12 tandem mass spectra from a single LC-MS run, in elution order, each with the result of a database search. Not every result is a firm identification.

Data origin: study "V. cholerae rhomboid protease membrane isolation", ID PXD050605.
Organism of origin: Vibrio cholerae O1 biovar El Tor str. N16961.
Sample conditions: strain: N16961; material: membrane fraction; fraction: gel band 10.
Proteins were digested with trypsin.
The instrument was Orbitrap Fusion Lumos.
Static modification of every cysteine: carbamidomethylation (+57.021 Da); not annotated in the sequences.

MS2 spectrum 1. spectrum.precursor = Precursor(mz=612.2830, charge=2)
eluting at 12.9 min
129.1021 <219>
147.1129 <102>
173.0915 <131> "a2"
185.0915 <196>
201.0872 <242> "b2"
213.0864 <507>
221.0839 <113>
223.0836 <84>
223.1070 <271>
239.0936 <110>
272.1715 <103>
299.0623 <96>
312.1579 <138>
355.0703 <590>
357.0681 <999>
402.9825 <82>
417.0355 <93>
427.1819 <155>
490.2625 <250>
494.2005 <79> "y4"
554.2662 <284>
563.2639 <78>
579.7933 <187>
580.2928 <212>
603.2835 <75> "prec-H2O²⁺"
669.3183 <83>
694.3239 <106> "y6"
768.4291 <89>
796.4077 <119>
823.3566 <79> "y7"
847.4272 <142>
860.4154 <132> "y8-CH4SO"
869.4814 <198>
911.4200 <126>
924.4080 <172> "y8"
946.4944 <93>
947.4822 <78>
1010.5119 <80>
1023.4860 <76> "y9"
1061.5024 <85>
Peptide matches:
1) AEVTETVM(ox)N(deam)GR: 0.75

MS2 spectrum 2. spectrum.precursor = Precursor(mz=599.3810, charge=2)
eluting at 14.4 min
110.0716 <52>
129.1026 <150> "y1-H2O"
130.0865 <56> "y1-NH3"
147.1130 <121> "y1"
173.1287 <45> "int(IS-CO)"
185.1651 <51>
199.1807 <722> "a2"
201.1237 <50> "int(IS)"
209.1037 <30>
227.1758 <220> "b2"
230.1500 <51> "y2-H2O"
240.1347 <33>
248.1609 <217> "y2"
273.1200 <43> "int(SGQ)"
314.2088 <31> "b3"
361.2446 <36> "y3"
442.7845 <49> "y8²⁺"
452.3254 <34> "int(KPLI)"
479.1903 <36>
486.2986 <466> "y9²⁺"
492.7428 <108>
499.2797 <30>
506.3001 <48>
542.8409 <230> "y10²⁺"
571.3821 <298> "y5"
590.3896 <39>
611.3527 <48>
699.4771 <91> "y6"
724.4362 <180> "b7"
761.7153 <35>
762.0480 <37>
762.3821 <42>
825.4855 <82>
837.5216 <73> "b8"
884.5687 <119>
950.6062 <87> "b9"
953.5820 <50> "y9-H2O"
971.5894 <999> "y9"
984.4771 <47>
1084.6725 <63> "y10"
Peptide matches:
1) IISGQKPLITK: 0.99
Mods: none
Calculated monoisotopic mass: 1196.7493 Da
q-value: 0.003
From protein: Large ribosomal subunit protein uL5 (rplE, Q9KNZ6)
Order taken from the database: G4-Q5

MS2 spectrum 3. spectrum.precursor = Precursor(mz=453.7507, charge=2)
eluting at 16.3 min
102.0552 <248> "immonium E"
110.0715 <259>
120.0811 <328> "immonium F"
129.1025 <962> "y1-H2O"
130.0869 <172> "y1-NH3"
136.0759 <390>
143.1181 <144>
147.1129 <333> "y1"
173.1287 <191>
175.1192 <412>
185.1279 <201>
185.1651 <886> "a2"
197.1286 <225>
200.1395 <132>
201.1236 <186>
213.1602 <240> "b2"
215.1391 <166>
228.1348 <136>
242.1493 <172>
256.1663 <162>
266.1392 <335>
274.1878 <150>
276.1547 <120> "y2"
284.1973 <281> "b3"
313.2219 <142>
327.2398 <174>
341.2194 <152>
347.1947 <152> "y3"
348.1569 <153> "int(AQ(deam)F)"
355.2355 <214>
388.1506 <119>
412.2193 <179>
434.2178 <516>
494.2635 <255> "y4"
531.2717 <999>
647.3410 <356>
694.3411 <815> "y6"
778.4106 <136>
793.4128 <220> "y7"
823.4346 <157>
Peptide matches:
1) LVAQ(deam)FAEK: 0.99
Mods: deamidation on Q4
Calculated monoisotopic mass: 905.4858 Da
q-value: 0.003
From protein: Small ribosomal subunit protein uS14 (rpsN, Q9KNZ7)
Order taken from the database: none

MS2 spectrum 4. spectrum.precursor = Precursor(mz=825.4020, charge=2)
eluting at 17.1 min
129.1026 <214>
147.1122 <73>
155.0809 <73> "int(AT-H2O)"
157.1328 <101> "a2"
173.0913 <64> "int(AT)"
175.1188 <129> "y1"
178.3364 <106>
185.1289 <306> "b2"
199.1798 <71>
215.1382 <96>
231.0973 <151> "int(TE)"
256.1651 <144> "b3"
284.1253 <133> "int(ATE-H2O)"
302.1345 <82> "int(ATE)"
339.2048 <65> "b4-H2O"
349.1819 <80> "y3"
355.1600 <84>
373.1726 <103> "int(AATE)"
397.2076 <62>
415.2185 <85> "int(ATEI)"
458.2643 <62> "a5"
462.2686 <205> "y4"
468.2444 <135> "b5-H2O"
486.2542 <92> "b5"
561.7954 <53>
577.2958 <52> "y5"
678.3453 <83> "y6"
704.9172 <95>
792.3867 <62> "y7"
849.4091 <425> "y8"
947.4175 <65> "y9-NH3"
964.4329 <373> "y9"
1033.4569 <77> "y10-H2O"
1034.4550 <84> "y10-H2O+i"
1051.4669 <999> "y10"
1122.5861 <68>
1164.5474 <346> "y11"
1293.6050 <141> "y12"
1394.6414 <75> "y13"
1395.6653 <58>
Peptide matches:
1) LAATEISN(deam)GNTDLSSR: 0.99
Mods: deamidation on N8
Calculated monoisotopic mass: 1648.7904 Da
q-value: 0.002
From protein: Methyl-accepting chemotaxis protein (VC_0098, Q9KVP3)
Order taken from the database: L1-A2

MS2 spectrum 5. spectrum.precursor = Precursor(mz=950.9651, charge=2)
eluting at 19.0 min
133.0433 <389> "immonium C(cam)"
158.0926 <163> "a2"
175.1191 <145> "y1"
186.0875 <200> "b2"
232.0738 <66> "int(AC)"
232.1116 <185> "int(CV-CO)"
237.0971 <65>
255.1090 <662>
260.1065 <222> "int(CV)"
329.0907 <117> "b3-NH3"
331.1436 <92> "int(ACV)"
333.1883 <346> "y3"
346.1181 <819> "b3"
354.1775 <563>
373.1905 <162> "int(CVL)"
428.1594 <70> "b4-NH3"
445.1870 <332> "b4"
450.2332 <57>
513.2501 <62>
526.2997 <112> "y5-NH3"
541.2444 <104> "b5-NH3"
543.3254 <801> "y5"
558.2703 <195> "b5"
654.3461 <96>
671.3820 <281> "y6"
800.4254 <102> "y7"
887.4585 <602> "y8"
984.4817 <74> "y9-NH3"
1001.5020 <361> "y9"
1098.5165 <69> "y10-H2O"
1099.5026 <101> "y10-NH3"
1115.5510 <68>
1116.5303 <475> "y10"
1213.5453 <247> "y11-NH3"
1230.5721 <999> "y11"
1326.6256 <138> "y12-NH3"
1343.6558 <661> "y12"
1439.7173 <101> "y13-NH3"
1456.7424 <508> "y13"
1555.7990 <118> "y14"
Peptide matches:
1) NACVLLNN(deam)NSEQPIGTR: 0.95
Mods: deamidation on N8
Calculated monoisotopic mass: 1899.9109 Da
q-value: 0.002
From protein: Large ribosomal subunit protein uL14 (rplN, Q9KNZ4)
Order taken from the database: N1-A2, P13-I14, G15-T16

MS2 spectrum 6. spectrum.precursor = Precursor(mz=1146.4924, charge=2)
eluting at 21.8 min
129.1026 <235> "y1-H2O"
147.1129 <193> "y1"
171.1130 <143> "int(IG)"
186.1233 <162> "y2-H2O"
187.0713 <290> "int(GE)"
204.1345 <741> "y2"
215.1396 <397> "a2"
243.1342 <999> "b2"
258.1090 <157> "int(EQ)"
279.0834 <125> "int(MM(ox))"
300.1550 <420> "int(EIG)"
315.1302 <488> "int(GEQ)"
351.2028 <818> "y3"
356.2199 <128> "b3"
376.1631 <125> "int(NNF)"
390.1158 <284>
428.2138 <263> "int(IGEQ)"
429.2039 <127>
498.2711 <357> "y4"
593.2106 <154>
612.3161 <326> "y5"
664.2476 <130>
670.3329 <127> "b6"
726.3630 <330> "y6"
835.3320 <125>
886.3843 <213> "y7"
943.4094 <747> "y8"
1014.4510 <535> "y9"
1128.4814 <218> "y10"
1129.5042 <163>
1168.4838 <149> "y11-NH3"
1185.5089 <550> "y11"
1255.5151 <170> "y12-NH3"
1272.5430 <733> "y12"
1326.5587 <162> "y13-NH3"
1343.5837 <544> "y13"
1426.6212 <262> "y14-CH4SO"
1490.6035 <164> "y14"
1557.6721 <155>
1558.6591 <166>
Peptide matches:
1) LEIGEQMM(ox)ASGNAGCNNFFGK with an M+1 precursor: 0.75
2) LEIGEQ(deam)MM(ox)ASGNAGCNNFFGK: 0.10
3) LEIGEQM(ox)MASGNAGCNNFFGK with an M+1 precursor: 0.10
From protein: Heat shock protein HslJ (VC_1663, Q9KRH9)

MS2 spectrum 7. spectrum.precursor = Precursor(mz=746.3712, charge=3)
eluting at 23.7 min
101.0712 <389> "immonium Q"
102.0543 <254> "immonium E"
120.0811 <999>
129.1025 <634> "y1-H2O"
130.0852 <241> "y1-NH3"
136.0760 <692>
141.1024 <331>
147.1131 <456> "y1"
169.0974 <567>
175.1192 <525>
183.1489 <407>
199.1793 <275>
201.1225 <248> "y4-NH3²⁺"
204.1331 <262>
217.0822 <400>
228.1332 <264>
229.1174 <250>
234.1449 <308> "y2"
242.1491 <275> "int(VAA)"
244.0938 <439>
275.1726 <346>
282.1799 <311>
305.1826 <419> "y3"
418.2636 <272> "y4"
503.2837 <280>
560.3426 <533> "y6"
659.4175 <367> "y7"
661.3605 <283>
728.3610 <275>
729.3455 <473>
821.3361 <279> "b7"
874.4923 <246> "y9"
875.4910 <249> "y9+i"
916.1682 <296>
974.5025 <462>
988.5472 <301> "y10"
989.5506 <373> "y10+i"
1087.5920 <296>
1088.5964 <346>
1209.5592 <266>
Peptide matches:
1) M(ox)N(deam)EISTQVSELNSQVAALASK: 0.75
2) M(ox)NEISTQ(deam)VSELNSQVAALASK: 0.15
Localization is not certain.
From protein: Major outer membrane lipoprotein Lpp (lpp, Q9KNA6)

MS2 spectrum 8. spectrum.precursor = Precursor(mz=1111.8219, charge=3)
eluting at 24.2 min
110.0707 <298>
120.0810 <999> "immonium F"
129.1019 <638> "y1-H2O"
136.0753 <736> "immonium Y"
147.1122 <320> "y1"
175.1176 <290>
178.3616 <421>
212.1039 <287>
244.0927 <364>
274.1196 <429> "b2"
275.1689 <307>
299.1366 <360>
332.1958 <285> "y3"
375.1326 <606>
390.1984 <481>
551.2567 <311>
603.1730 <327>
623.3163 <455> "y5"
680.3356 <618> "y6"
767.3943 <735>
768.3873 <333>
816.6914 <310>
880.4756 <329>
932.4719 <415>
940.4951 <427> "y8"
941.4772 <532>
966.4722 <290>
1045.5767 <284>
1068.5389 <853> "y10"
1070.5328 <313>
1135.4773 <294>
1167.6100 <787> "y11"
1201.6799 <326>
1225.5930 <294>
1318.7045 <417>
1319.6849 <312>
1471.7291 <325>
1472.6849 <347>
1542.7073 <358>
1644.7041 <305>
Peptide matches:
1) SWLDDACLAGQSCEDDDQVVGAFLGYQANK with an M+1 precursor: 0.90
Mods: only the fixed ones
Calculated monoisotopic mass: 3331.4398 Da
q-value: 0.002
From protein: Outer membrane protein OmpA (VC_2213, H9L4R9)
Order taken from the database: S1-W2, L3-V19, G21-A22, F23-L24, Y26-Q27, A28-N29

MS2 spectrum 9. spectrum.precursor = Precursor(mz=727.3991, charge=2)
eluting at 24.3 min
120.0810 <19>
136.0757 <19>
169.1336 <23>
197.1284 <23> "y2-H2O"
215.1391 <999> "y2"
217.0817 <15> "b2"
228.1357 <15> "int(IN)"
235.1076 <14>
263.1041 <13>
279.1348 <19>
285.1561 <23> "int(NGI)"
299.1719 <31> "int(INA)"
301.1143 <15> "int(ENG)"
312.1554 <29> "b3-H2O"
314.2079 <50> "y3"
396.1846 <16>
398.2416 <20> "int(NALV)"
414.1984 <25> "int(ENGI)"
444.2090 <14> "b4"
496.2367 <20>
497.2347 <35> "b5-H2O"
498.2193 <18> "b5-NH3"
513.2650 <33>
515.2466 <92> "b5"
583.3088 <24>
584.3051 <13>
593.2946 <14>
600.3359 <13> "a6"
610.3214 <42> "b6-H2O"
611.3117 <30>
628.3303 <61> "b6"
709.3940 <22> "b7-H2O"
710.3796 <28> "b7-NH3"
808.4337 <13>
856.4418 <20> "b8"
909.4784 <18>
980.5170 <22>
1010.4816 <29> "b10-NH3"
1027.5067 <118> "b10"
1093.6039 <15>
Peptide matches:
1) DTINALVENGIVPV: 0.99
Mods: none
Calculated monoisotopic mass: 1452.7824 Da
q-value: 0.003
From protein: Glutamate 5-kinase (proB, Q9KPT8)
Order taken from the database: D1-T2, I3-N4, V7-E8, N9-G10, P13-V14

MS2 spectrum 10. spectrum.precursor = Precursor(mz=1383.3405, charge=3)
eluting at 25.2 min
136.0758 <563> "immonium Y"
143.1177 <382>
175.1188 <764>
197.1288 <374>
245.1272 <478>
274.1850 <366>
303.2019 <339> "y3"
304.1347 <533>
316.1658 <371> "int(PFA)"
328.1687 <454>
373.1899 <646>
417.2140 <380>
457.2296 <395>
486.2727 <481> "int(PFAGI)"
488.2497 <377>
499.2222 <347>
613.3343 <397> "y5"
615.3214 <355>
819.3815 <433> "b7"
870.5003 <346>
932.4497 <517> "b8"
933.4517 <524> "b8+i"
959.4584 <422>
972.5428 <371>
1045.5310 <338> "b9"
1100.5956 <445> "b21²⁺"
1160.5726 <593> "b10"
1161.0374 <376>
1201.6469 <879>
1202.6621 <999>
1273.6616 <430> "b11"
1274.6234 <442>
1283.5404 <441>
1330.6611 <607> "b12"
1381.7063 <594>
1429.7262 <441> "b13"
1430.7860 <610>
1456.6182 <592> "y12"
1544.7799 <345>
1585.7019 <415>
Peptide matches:
1) TGVNYFHIIDLGVADLVPFAGISYQSSDYNNYYFGVK with an M+1 precursor: 0.45
2) TGVNYFHIIDLGVADLVPFAGISYQ(deam)SSDYNNYYFGVK: 0.25
3) TGVNYFHIIDLGVADLVPFAGISYQSSDYN(deam)NYYFGVK: 0.10
4) TGVNYFHIIDLGVADLVPFAGISYQSSDYNN(deam)YYFGVK: 0.05
A deamidated peptide is hard to tell from a heavier isotope of the unmodified one.
From protein: Outer membrane protein OmpV (ompV, P06111)

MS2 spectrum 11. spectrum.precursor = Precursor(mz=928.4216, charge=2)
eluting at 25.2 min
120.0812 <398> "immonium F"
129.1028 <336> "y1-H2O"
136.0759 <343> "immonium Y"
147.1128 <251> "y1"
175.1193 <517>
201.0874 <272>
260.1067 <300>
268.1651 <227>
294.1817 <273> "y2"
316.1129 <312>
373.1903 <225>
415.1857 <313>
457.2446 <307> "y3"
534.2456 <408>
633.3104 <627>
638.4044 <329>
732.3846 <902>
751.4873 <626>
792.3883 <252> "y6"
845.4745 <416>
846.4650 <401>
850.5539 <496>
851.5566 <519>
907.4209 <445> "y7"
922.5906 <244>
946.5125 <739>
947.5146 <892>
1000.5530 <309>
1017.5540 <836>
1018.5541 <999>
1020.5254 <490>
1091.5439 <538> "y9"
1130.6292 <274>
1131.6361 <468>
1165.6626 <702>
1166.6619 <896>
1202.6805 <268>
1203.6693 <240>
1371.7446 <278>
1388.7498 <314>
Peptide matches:
1) ETSADNFAIDATYYFK: 0.90
Mods: none
Calculated monoisotopic mass: 1854.8312 Da
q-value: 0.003
From protein: Outer membrane protein U (ompU, P0C6Q6)
Order taken from the database: E1-F7, A8-I9, A11-Y13

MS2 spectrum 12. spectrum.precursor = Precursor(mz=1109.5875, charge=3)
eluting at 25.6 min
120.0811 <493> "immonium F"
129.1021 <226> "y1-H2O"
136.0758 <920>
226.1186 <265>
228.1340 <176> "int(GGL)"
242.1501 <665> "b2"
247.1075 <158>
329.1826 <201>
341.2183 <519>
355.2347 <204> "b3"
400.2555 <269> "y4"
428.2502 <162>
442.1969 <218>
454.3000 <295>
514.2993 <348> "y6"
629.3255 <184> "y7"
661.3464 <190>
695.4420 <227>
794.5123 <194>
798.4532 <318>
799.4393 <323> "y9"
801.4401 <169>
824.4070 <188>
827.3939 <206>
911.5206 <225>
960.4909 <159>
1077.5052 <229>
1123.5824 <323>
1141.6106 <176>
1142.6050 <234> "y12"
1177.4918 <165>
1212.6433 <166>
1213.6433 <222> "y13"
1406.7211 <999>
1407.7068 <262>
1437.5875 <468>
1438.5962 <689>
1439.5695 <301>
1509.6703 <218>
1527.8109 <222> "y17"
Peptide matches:
1) LQIFVAEPNIEGNFNISGGLATELGLN(deam)GGPGVK: 0.90
Mods: deamidation on N27
Calculated monoisotopic mass: 3325.7194 Da
From protein: Flagellin A (flaA, P0C6C3)
Order taken from the database: L1-Q2, F4-I16, S17-L20, T22-L24, G25-L26, P30-K33